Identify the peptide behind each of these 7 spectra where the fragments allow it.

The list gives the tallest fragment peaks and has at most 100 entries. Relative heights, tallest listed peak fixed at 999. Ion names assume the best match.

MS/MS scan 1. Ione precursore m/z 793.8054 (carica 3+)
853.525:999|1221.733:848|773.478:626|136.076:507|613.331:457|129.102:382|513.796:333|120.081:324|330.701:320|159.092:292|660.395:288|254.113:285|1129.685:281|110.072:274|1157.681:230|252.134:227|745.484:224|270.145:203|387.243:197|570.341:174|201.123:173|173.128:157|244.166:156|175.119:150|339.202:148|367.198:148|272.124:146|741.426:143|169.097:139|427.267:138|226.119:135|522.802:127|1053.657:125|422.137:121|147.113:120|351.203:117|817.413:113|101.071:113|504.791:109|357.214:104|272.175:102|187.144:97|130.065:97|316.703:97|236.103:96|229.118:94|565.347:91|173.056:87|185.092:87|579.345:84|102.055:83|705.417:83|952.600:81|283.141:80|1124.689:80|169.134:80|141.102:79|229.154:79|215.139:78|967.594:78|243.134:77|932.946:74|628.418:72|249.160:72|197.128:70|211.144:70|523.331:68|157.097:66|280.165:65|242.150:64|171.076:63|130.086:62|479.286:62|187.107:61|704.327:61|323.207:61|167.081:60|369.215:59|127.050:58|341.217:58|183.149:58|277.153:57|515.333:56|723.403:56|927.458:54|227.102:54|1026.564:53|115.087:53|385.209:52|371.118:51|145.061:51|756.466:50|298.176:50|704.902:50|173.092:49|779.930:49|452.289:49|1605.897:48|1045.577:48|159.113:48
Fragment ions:
853.525  y7
1221.733  y11
773.478  b7
513.796  b10-H2O++
120.081  b2-NH3++
330.701  b6++
660.395  b6
254.113  internal PSS-H2O
1129.685  a11
110.072  Imm-H
1157.681  b11
252.134  internal PAT-H2O
745.484  a7
270.145  internal PAT
387.243  b7++
570.341  b11-H2O++
201.123  internal SI
173.128  internal SI-CO
175.119  y1
339.202  internal PQI
272.124  internal PSS
169.097  internal PA
427.267  y7++
226.119  internal PQ
522.802  b10++
101.071  Imm-Q
185.092  internal PS
579.345  b11++
952.600  y8
1124.689  y10
169.134  internal PV-CO
141.102  internal PA-CO
628.418  y5
197.128  internal PV
211.144  internal IP
523.331  b5
157.097  internal PS-CO
280.165  internal IPS-H2O
242.150  internal QI
479.286  b9++
167.081  internal PS-H2O
369.215  internal SIPA
341.217  internal LIN
183.149  internal IP-CO
515.333  y4
385.209  internal IPSS
756.466  y6
298.176  internal IPS
704.902  b14-H2O++
173.092  internal AT
452.289  internal PQIL
Interpretation: VRPVAHIPSSIPATVPQILINR picked at isotope +1 (99%)
Elemental formula: C108H184N32O28 | Calculated mass: 2377.3958 Da | Intensity explained: 62% | Cleavages seen: 13 of 21

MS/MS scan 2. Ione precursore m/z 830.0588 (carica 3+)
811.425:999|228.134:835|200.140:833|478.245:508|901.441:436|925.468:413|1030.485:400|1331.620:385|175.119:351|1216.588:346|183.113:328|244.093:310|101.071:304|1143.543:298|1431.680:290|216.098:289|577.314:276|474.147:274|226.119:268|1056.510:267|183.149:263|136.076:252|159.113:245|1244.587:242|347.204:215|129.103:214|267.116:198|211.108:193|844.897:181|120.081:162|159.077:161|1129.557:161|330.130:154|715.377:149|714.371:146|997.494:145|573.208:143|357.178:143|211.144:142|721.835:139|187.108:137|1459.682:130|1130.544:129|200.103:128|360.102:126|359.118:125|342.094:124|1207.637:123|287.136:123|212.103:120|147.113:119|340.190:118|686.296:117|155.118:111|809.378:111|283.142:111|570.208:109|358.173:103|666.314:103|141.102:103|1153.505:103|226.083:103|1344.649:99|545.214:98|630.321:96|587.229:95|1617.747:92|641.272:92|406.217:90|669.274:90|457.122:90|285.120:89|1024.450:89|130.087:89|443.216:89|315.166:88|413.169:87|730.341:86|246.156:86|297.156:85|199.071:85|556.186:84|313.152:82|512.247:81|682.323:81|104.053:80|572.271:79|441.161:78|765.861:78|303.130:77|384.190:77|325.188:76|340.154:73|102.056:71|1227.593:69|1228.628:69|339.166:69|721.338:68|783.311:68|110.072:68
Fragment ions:
811.425  y7
228.134  b2
200.140  a2
478.245  y4
901.441  y17++
925.468  y8
1331.620  y12
175.119  y1
244.093  internal NE
101.071  Imm-Q
1143.543  y10
216.098  internal QS
577.314  y5
474.147  internal NEDD
1056.510  y9
1244.587  y11
347.204  y3
211.108  b2-NH3
844.897  y16++
159.077  internal AS
330.130  internal DDV
715.377  y6 isotope
714.371  y6
357.178  b3
721.835  y13-NH3++
1459.682  y13
200.103  internal AQ
360.102  internal EDD
359.118  internal NED
342.094  internal EDD-H2O
287.136  internal SAQ
212.103  internal NP
686.296  b6
809.378  y15++
570.208  b5-NH3
358.173  internal ASAQ
666.314  y12++
226.083  internal NE-H2O
587.229  b5
1617.747  y15
406.217  y7++
669.274  b6-NH3
443.216  internal DDVL
730.341  y13++
246.156  y2
104.053  Imm-M
572.271  y10++
765.861  y14++
340.154  b3-NH3
102.056  Imm-E
339.166  b3-H2O
721.338  y13-H2O++
110.072  Imm-H
Interpretation: INEDDVLASAQSTSMNPHVMTAR picked at isotope +1 (99%)
Elemental formula: C101H167N31O38S2 | Calculated mass: 2486.1530 Da | Intensity explained: 63% | Cleavages seen: 20 of 22

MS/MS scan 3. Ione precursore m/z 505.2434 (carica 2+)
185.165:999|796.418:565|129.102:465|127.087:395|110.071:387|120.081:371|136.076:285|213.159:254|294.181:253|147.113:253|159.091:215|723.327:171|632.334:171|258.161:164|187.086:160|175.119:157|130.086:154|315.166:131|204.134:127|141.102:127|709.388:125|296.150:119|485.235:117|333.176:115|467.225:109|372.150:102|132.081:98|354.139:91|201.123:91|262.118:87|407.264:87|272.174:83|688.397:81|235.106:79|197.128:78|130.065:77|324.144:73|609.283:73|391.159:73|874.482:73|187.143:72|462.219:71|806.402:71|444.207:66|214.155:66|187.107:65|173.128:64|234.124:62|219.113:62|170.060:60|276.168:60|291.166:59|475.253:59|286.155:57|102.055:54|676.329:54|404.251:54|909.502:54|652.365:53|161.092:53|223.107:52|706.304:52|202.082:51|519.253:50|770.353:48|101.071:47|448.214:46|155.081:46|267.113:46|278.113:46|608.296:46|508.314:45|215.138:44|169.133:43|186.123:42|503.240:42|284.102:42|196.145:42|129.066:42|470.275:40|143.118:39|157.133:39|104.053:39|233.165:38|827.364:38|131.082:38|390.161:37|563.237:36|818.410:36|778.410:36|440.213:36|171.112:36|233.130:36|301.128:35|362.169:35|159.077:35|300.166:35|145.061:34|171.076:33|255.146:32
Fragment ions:
129.102  y1-H2O
120.081  Imm-F
147.113  y1
159.091  Imm-W
723.327  y6
258.161  a2
130.086  y1-NH3
315.166  y3-H2O
204.134  y2
333.176  y3
609.283  y5
391.159  internal NFE
462.219  y4
444.207  y4-H2O
187.107  y2-NH3
286.155  b2
102.055  Imm-E
706.304  y6-NH3
186.123  y2-H2O
362.169  y6++
Interpretation: VWNFEEGK picked at isotope +1 (99%)
Elemental formula: C47H65N11O14 | Calculated mass: 1007.4712 Da | Intensity explained: 26% | Cleavages seen: 6 of 7

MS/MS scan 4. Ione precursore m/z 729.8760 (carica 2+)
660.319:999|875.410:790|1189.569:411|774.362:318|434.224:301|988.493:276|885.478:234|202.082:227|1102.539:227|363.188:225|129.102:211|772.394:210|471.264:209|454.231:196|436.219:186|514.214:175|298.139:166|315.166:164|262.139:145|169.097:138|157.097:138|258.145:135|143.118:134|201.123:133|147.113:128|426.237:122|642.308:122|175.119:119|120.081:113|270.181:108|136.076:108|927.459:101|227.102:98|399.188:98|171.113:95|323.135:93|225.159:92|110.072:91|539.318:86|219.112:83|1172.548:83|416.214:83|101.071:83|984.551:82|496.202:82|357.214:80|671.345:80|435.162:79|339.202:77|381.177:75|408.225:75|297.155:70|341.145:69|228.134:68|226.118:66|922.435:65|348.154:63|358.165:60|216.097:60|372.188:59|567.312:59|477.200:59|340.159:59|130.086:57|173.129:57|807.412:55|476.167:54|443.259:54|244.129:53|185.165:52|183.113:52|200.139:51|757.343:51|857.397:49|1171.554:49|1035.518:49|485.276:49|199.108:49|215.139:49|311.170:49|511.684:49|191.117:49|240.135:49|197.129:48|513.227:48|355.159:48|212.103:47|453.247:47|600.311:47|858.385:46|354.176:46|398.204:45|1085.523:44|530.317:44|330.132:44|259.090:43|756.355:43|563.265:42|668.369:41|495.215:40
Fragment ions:
660.319  y6
875.410  y8
1189.569  y11
774.362  y7
434.224  y4
988.493  y9
202.082  internal SN
1102.539  y10
363.188  y3
129.102  a2
454.231  b5-NH3
514.214  internal PEATD
298.139  internal PEA
315.166  internal ISN
262.139  y2
157.097  b2
258.145  internal GIS
143.118  internal GI-CO
201.123  internal IS
147.113  y1
426.237  internal LTNP
642.308  y6-H2O
270.181  b3
227.102  internal PE
399.188  internal PEAT
171.113  internal GI
323.135  internal NPE-H2O
1172.548  y11-NH3
416.214  y4-H2O
357.214  b4
339.202  b4-H2O
297.155  internal ISN-H2O
341.145  internal NPE
228.134  internal NL
216.097  internal TN
372.188  internal GISN
567.312  b6-NH3
130.086  y1-NH3
173.129  internal IS-CO
244.129  y2-H2O
183.113  internal IS-H2O
200.139  internal NL-CO
757.343  y7-NH3
857.397  y8-H2O
1171.554  y11-H2O
199.108  internal PE-CO
215.139  internal LT
240.135  internal GIS-H2O
197.129  internal LT-H2O
212.103  internal NP
453.247  b5-H2O
858.385  y8-NH3
756.355  y7-H2O
563.265  y5
Interpretation: VGISNLTNPEATDK (99%)
Elemental formula: C61H103N17O24 | Calculated mass: 1457.7362 Da | Precursor mass error: +0.9 ppm | Intensity explained: 68% | Cleavages seen: 12 of 13 | Specificity: one end was not made by the enzyme

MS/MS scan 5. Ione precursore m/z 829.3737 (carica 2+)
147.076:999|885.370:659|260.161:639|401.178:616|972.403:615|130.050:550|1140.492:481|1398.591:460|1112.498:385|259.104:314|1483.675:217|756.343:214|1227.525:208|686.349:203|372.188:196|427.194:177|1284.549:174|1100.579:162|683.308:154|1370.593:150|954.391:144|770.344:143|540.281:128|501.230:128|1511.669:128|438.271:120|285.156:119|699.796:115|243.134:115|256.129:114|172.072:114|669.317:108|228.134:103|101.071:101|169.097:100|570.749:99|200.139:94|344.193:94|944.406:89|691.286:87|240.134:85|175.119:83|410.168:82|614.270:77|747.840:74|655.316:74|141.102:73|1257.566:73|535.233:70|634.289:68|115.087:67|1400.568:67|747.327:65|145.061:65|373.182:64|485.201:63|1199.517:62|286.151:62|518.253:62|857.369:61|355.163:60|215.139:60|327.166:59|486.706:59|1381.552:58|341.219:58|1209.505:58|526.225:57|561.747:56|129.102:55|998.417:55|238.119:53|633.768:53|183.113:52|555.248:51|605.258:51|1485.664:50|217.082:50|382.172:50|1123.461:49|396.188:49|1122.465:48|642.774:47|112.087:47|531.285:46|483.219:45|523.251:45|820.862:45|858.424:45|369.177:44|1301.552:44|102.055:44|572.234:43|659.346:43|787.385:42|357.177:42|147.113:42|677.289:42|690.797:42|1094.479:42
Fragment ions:
147.076  y1
885.370  b8
260.161  y2
401.178  b3
972.403  b9
130.050  y1-NH3
1140.492  b11
1398.591  b14
1112.498  a11
259.104  internal SGN
1483.675  a15
756.343  b15++
1227.525  b12
686.349  y7
372.188  internal SGNL
427.194  internal PASGN
1284.549  b13
683.308  b6
1370.593  a14
954.391  b9-H2O
770.344  b7
540.281  internal PASGNL
501.230  y5-NH3
1511.669  b15
285.156  internal GNL
699.796  b14++
243.134  y2-NH3
256.129  internal SPA
172.072  internal GN
669.317  y7-NH3
228.134  internal NL
101.071  Imm-Q
169.097  internal PA
570.749  b11++
200.139  internal NL-CO
944.406  a9
691.286  b14-NH3++
614.270  b12++
747.840  b15-NH3++
655.316  a6
141.102  internal PA-CO
1257.566  y13
535.233  b10++
747.327  b15-H2O++
145.061  internal SG
373.182  a3
485.201  internal PGQSD
286.151  internal ER
518.253  y5
857.369  a8
486.706  b9++
1381.552  b14-NH3
1209.505  b12-H2O
526.225  b10-H2O++
561.747  b11-H2O++
238.119  internal SPA-H2O
633.768  b13-H2O++
555.248  b5
605.258  b12-H2O++
217.082  a2
1123.461  b11-NH3
1122.465  b11-H2O
642.774  b13++
112.087  Imm-R-NH3
820.862  precursor-NH3++
102.055  Imm-E
572.234  internal PGQSDS
357.177  y3-NH3
690.797  b14-H2O++
Interpretation: DERPGQSDSPASGNLQ (99%)
Elemental formula: C65H104N22O29 | Calculated mass: 1656.7340 Da | Precursor mass error: -0.7 ppm | Intensity explained: 85% | Cleavages seen: 12 of 15 | Specificity: one end was not made by the enzyme

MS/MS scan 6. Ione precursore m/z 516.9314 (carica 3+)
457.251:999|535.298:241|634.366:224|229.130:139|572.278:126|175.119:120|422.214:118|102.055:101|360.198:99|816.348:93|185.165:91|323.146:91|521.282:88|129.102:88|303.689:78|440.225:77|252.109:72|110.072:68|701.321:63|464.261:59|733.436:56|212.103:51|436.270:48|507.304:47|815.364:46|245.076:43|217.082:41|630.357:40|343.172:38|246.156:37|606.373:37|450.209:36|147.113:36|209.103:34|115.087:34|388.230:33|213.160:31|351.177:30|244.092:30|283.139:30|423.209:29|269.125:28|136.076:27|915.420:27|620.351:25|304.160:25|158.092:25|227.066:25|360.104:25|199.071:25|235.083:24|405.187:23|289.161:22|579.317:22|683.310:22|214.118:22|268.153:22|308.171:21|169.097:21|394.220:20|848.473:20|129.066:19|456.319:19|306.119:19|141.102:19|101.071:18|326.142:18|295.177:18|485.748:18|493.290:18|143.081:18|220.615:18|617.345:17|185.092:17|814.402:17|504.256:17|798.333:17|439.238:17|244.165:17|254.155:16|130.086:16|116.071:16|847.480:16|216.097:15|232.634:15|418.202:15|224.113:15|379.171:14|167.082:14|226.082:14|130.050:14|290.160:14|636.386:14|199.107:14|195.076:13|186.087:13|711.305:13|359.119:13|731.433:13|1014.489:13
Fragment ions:
457.251  y4
535.298  b5
634.366  b6
229.130  y4++
572.278  y5
175.119  y1
422.214  internal VNHA
102.055  Imm-E
360.198  y3
816.348  y7
185.165  a2
323.146  internal NHA
440.225  y4-NH3
252.109  internal NH
110.072  Imm-H
701.321  y6
464.261  b4
733.436  b7
212.103  internal PN
436.270  a4
507.304  a5
245.076  internal N[Deamidated]E
217.082  internal N[Deamidated]E-CO
343.172  y3-NH3
246.156  y2
606.373  a6
209.103  internal HA
213.160  b2
351.177  internal VNH
283.139  internal PNA
915.420  y8
158.092  y1-NH3
227.066  internal N[Deamidated]E-H2O
360.104  internal N[Deamidated]ED
683.310  y6-H2O
214.118  internal VN
268.153  b5++
308.171  internal HAV
220.615  y4-NH3++
617.345  b6-NH3
798.333  y7-H2O
439.238  y4-H2O
232.634  b4++
224.113  internal NH-CO
186.087  internal NA
1014.489  y9
Interpretation: IVNHAVVN[Deamidated]EDPNAR (98%)
Elemental formula: C65H105N21O23 | Calculated mass: 1547.7692 Da | Precursor mass error: +2.0 ppm | Intensity explained: 73% | Cleavages seen: 11 of 13

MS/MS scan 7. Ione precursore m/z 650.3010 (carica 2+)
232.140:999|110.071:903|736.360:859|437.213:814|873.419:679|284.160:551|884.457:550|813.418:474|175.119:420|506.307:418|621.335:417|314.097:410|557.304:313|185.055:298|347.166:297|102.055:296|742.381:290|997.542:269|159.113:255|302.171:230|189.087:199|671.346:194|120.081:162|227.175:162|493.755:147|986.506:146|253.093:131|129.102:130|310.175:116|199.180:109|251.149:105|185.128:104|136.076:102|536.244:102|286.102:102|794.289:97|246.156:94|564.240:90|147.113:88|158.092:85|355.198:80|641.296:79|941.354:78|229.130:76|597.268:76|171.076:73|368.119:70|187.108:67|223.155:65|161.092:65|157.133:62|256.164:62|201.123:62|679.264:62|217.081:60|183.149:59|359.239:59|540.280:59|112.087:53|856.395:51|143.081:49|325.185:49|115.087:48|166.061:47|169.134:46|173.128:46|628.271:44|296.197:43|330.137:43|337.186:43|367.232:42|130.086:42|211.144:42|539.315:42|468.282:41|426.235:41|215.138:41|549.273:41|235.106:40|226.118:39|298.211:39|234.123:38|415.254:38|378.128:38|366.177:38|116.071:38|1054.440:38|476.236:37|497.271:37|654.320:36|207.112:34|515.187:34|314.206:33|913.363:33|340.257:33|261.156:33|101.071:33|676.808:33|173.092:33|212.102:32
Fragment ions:
110.071  Imm-H
736.360  y6
437.213  y7++
873.419  y7
175.119  y1
506.307  y4
621.335  y5
314.097  b3
185.055  b2
102.055  Imm-E
120.081  Imm-F
493.755  y8++
986.506  y8
253.093  internal HD
251.149  internal LH
185.128  internal LA
536.244  a5
286.102  a3
794.289  b7
246.156  y2
564.240  b5
158.092  y1-NH3
641.296  precursor-H2O++
941.354  b8
229.130  y2-NH3
368.119  internal HDD
223.155  internal LH-CO
157.133  internal LA-CO
679.264  b6
359.239  y3
112.087  Imm-R-NH3
856.395  y7-NH3
549.273  y9-H2O++
378.128  internal DDF
366.177  internal LHD
1054.440  b9
515.187  internal HDDF
913.363  a8
Interpretation: SN[Ammonia-loss]ELHDDFLAR (70%)

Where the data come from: Biological source: Drosophila melanogaster. Peptides were generated by digestion with trypsin. Instrument and fragmentation method: Q Exactive, HCD.